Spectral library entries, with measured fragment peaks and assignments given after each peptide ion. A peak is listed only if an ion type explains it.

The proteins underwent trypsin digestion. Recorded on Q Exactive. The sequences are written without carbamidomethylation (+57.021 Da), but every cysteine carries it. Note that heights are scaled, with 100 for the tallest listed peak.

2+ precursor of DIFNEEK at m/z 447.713
102.05	4	immonium E
120.08	32	immonium F
129.10	14	y1-H2O
130.09	7	y1-NH3
147.11	9	y1
201.12	100	a2
216.10	3	NE-CO internal
226.08	1	NE-H2O internal
229.12	4	b2
234.12	2	FN-CO internal
244.09	7	NE internal
258.14	12	y2-H2O
259.09	2	EE internal
262.12	14	FN internal
276.15	10	y2
373.13	3	NEE internal
387.19	12	y3-H2O
391.16	7	FNE internal
405.20	5	y3
502.22	4	y4-NH3
519.24	10	y4
649.29	1	y5-NH3
666.31	27	y5
Reliability: 99%

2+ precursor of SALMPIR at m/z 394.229
60.05	6	a1
70.07	10	immonium P
86.10	100	immonium L/I
104.05	5	immonium M
159.08	22	b2
175.12	32	y1
272.16	9	b3
368.23	15	y3-NH3
385.26	74	y3
516.30	46	y4
629.38	36	y5
Reliability: 90%

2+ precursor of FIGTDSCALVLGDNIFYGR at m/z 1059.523
120.08	63	immonium F
136.08	25	immonium Y
175.12	12	y1
232.14	14	y2
233.16	64	a2
261.16	10	b2
542.27	19	y4
769.40	46	y6
941.45	56	y8
1054.51	100	y9
1153.59	91	y10
1497.72	26	y13
Reliability: 99%

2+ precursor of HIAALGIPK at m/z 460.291
70.07	44	immonium P
84.08	26	immonium K-NH3
86.10	65	immonium L/I
101.11	6	immonium K
110.07	67	immonium H
129.10	44	y1-H2O
130.09	12	y1-NH3
143.12	5	LG-CO internal
147.11	34	y1
157.13	3	IA-CO internal
171.11	3	LG internal
185.13	2	IA internal
223.16	64	a2
226.16	21	y2-H2O
227.14	2	y2-NH3
242.15	3	ALG internal
244.17	100	y2
251.15	30	b2
256.17	4	IAA internal
268.17	3	GIP internal
304.18	8	b3-H2O
313.19	21	AALG internal
322.19	8	b3
355.23	2	ALGI internal
357.25	2	y3
381.25	3	LGIP internal
393.23	13	b4
414.27	9	y4
478.31	4	a5
506.31	6	b5
535.34	10	a6
563.33	54	b6
648.42	13	a7
669.43	16	y7
676.41	12	b7
782.51	6	y8
Reliability: 99%

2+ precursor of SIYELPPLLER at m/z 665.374
136.08	42	immonium Y
173.13	36	a2
175.12	10	y1
183.15	4	LP-CO internal
201.12	19	b2
211.14	5	LP internal
215.14	4	EL-CO internal
243.13	3	EL internal
265.12	14	YE-CO internal
293.11	27	YE internal
308.20	3	LPP internal
314.19	3	y5++
364.19	8	b3
406.20	2	IYE internal
417.24	2	y3
421.28	4	LPPL internal
465.23	2	a4
493.23	4	b4
530.33	2	y4
550.32	4	PPLLE internal
627.38	14	y5
706.42	1	y6-H2O
707.41	8	y6-NH3
724.43	100	y6
837.52	16	y7
948.55	2	y8-H2O
966.56	9	y8
1129.62	14	y9
Reliability: 99%